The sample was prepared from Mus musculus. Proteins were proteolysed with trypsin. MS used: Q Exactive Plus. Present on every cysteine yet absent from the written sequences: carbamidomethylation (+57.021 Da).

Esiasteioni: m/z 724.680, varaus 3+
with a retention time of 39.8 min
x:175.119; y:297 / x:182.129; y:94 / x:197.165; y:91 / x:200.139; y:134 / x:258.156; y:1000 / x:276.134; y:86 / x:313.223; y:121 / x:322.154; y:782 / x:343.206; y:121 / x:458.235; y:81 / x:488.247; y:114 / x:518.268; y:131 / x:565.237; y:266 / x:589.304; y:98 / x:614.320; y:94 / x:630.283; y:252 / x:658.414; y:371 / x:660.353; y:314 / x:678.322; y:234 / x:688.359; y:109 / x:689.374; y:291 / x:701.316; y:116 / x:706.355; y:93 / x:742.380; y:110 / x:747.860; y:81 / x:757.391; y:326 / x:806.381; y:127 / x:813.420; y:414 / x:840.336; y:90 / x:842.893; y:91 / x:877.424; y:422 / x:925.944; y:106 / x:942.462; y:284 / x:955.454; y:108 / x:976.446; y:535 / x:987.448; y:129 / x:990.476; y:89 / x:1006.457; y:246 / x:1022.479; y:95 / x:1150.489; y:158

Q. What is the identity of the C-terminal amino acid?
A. R, that is, arginine.

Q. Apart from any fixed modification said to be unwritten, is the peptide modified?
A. Yes, the peptide has oxidation on M17.

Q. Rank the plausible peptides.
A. KALEDETKNHEAQIQDM(+15.99)R
Estimated confidence: 0.99

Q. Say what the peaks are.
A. 175.119 = y(1), 182.129 = b(2)-H2O, 200.139 = b(2), 258.156 = y(2)-CH4SO, 313.223 = b(3), 322.154 = y(2), 565.237 = y(4), 614.320 = y(5)-CH4SO, 678.322 = y(5), 742.380 = y(6)-CH4SO, 747.860 = b(13)^2, 806.381 = y(6), 813.420 = y(7)-CH4SO, 877.424 = y(7), 925.944 = b(16)^2, 942.462 = y(8)-CH4SO, 990.476 = y(17)-CH4SO^2, 1006.457 = y(8), 1022.479 = y(17)^2

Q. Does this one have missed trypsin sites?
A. It contains 2, located after K1 and K8.

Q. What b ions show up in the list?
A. b2, b3, b13 and b16.